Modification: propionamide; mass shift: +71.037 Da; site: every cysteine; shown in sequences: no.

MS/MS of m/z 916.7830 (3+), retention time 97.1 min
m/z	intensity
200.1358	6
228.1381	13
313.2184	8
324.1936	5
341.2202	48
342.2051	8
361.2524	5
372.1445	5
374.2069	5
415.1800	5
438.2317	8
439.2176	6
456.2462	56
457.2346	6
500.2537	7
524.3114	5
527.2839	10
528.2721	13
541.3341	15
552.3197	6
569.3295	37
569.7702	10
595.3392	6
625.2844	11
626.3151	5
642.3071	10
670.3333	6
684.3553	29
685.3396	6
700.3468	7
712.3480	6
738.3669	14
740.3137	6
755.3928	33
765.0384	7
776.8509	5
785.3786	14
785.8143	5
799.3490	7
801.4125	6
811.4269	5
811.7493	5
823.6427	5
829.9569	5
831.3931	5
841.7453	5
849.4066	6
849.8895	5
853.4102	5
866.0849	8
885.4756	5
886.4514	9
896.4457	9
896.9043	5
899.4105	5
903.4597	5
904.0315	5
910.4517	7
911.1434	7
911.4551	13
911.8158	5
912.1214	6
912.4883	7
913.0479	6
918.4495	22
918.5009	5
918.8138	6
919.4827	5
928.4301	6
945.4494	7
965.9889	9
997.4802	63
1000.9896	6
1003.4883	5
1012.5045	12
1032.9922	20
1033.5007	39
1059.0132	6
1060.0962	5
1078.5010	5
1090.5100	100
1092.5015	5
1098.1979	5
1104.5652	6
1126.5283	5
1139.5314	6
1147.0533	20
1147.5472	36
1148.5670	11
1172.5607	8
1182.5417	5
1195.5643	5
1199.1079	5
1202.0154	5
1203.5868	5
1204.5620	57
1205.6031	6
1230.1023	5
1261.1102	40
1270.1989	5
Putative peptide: NLLDIDAPVTVCGDIHGQFFDLM(+15.99)K
Posterior probability: 0.90
Close rivals: nothing close
Calculated monoisotopic mass: 2747.3299 Da; Matched intensity: 59%; Bond coverage: 9 of 23; From protein: Protein phosphatase 3 catalytic subunit alpha (PPP3CA, Q08209); Measured neutral mass: 2747.327 Da
Annotated peaks:
| m/z | ion |
|---|---|
| 200.1358 | a2+ |
| 228.1381 | b2+ |
| 324.1936 | b3-NH3+ |
| 341.2202 | b3+ |
| 342.2051 | internal LLD |
| 415.1800 | internal DIDA |
| 438.2317 | b4-H2O+ |
| 439.2176 | b4-NH3+ |
| 456.2462 | b4+ |
| 541.3341 | a5+ |
| 569.3295 | b5+ |
| 569.7702 | y9++ |
| 626.3151 | y10++ |
| 684.3553 | b6+ |
| 738.3669 | b7-NH3+ |
| 755.3928 | b7+ |
| 899.4105 | y15++ |
| 997.4802 | y17++ |
| 1032.9922 | y18++ |
| 1033.5007 | y18++ isotope |
| 1090.5100 | y19++ |
| 1147.0533 | y20++ |
| 1147.5472 | y20++ isotope |
| 1172.5607 | y21-CH4SO++ |
| 1195.5643 | y21-H2O++ |
| 1204.5620 | y21++ |
| 1261.1102 | y22++ |

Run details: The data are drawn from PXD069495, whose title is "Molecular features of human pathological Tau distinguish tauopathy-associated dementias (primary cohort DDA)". Sample from Homo sapiens. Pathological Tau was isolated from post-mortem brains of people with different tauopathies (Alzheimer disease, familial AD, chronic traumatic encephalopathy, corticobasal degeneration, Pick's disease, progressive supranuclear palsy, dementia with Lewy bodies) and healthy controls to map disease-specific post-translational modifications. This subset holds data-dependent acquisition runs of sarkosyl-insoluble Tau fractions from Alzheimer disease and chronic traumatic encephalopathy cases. Proteins were cut into peptides with trypsin. Recorded on timsTOF Pro.